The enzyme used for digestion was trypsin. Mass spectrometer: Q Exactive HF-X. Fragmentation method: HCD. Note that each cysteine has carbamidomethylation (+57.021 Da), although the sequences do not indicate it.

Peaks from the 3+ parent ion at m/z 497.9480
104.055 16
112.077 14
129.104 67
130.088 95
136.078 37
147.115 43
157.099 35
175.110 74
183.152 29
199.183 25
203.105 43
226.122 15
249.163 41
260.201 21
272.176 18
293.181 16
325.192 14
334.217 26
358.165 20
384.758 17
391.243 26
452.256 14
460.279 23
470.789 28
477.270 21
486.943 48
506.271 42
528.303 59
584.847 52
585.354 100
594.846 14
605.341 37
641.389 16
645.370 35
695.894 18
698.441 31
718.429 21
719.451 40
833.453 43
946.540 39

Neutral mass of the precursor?
The calculation (m/z − 1.00728) × 3 returns 1490.822 Da.

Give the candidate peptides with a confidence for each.
* TTTNKLDLVDMLK 0.99

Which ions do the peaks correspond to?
[(130.088, "y1-NH3"), (175.110, "a2"), (129.104, "y1-H2O"), (147.115, "y1"), (833.453, "y7"), (203.105, "b2"), (506.271, "y4"), (946.540, "y8"), (605.341, "y5"), (645.370, "y11++"), (391.243, "y3"), (260.201, "y2"), (718.429, "y6"), (695.894, "y12++"), (104.055, "immonium M"), (594.846, "y10++")]

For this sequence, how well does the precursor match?
Taking 497.9411 as the calculated m/z, the error equals +13.9 ppm.

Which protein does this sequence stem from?
Regulatory protein YycH domain-containing protein (CKN69_02780, A0A5F0MG99, Carnobacterium divergens), residues 275 to 287.

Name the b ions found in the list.
b2.